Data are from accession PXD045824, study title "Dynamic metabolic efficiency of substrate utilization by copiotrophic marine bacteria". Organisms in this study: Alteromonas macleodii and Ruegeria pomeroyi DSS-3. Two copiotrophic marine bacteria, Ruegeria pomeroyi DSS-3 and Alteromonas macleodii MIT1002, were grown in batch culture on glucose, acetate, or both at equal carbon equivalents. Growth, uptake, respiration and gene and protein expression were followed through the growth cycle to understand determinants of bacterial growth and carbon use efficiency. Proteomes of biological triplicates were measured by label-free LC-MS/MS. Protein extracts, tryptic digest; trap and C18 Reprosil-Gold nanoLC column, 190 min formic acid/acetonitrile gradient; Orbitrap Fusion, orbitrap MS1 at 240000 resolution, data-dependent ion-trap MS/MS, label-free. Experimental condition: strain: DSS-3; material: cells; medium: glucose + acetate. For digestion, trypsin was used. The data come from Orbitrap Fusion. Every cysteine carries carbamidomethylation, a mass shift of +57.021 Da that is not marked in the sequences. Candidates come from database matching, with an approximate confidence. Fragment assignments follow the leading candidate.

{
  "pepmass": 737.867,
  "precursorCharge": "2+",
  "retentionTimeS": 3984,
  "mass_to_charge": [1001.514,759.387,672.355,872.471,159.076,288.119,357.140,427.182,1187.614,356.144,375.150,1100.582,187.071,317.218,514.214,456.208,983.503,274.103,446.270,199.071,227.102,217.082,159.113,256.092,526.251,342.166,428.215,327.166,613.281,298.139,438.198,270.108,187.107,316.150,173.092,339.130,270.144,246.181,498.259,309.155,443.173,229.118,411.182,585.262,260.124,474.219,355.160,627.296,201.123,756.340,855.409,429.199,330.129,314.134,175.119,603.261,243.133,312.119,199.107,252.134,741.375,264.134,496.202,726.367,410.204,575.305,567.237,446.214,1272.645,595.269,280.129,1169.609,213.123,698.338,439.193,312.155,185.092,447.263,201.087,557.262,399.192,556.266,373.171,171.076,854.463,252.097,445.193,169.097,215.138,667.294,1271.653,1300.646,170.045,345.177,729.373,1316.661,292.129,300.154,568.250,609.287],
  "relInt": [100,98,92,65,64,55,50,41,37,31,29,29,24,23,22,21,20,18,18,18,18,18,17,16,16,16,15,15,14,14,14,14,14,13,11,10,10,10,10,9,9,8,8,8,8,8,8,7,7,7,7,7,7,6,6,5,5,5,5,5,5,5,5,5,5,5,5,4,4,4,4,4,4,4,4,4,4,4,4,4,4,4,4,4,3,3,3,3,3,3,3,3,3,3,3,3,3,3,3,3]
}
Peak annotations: y2 (246.181); y3 (317.218); y5 (575.305); y6 (672.355); y7 (759.387); y8 (872.471); y9 (1001.514); y10 (1100.582); y11 (1187.614); y12 (1316.661); b2 (159.076); b3 (288.119); b4 (375.150); b5 (474.219); b6 (603.261); y7-H2O (741.375); y8-H2O (854.463); y9-H2O (983.503); y11-H2O (1169.609); b3-H2O (270.108); b4-H2O (357.140); b5-H2O (456.208); b7-H2O (698.338); a3 (260.124); int(SV-CO) (159.113); int(SV-H2O) (169.097); int(EA-CO) (173.092); int(SP) (185.092); int(GE) (187.071); int(SV) (187.107); int(ES-H2O) (199.071); int(PE-CO) (199.107); int(EA) (201.087); int(LS) (201.123); int(EL-CO) (215.138); int(ES) (217.082); int(PE) (227.102); int(VE) (229.118); int(EL) (243.133); int(GES-H2O) (256.092); int(GES) (274.103); int(ESV-H2O) (298.139); int(EAV) (300.154); int(EEA-H2O) (312.119); int(SPE) (314.134); int(ESV) (316.150); int(EEA) (330.129); int(PEE) (356.144); int(GESV) (373.171); int(PEEA) (427.182); int(EEAV) (429.199); int(ESVE) (445.193); int(PEEAV) (526.251)
First choice: TGESVELSPEEAVK 0.99
Modifications: none; Molecular formula: C62H103N15O26; Theoretical neutral mass: 1473.7199 Da; Source protein: Proline--tRNA ligase (proS, Q5LUD3); Neutral mass: 1473.719 Da